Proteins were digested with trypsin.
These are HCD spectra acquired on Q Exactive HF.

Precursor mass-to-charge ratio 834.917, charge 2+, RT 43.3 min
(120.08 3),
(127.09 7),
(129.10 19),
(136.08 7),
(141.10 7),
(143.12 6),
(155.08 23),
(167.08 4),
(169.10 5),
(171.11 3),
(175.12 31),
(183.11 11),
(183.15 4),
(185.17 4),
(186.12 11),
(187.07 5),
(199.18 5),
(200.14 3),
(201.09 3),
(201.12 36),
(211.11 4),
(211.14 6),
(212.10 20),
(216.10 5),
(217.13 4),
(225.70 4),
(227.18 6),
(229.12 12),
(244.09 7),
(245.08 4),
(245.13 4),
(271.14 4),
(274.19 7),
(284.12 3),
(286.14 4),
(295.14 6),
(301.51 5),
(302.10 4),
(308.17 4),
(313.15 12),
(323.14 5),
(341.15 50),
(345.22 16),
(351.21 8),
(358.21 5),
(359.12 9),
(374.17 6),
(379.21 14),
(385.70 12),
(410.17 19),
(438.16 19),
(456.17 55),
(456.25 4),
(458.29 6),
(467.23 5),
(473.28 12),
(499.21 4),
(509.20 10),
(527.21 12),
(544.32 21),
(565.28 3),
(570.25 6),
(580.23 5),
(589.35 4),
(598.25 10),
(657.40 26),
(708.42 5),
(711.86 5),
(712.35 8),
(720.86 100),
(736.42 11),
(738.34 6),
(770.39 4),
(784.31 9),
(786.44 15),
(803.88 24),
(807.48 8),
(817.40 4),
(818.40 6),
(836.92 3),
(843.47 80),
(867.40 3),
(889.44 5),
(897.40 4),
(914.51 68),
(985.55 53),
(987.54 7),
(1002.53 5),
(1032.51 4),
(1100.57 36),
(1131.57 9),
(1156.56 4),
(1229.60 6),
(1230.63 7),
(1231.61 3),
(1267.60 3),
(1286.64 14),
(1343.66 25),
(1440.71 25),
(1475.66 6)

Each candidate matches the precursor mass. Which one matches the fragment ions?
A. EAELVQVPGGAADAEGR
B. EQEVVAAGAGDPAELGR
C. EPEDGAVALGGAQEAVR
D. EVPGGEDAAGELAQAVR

D fits best. b and y ions matched: 3 for A, 3 for B, 4 for C and 18 for D.

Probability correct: 0.99
Peak identities: 127.09 (internal PG-CO) | 143.12 (internal AV-CO) | 155.08 (internal PG) | 171.11 (internal AV) | 175.12 (y1) | 187.07 (internal GE) | 201.12 (a2) | 211.11 (b2-H2O) | 212.10 (internal PGG) | 229.12 (b2) | 244.09 (internal GGE) | 245.08 (internal ED) | 271.14 (internal AQA) | 274.19 (y2) | 302.10 (internal GED) | 341.15 (internal PGGE) | 345.22 (y3) | 359.12 (internal GGED) | 456.17 (internal PGGED) | 473.28 (y4) | 527.21 (internal PGGEDA) | 544.32 (y5) | 657.40 (y6) | 711.86 (y15-H2O²⁺) | 712.35 (y15-NH3²⁺) | 720.86 (y15²⁺) | 770.39 (y16²⁺) | 786.44 (y7) | 843.47 (y8) | 914.51 (y9) | 985.55 (y10) | 1100.57 (y11) | 1229.60 (y12) | 1286.64 (y13) | 1343.66 (y14) | 1440.71 (y15)